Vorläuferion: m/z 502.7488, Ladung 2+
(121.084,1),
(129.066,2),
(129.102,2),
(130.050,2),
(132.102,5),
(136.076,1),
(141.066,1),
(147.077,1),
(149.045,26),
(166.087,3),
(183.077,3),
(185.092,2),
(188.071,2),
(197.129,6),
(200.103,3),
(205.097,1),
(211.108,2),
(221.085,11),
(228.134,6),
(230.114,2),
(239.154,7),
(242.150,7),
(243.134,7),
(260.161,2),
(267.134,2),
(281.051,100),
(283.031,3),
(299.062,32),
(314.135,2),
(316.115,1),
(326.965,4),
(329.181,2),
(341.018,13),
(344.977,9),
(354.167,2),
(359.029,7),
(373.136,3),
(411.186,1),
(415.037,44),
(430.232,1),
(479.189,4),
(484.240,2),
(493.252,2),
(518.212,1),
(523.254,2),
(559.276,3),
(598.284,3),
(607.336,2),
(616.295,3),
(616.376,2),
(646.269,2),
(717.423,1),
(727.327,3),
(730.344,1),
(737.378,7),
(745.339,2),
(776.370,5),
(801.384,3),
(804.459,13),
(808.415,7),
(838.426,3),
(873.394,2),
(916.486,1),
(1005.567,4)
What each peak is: 132.102 -> y1, 260.161 -> y2, 228.134 -> b2, 329.181 -> b3, 430.232 -> b4, 559.276 -> b5, 616.295 -> b6, 745.339 -> b7, 873.394 -> b8, 242.150 -> y2-H2O, 243.134 -> y2-NH3, 211.108 -> b2-NH3, 598.284 -> b6-H2O, 727.327 -> b7-H2O
What it could be:
- VQTTEGEQI	90%
Calculated monoisotopic mass: 1003.4822 Da; Precursor mass error: +0.8 ppm; Share of listed intensity explained: 12%; Stretches of unproven order: V1-Q2

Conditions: Source species: Homo sapiens. Digestion enzyme: none used. Run on Orbitrap Ascend.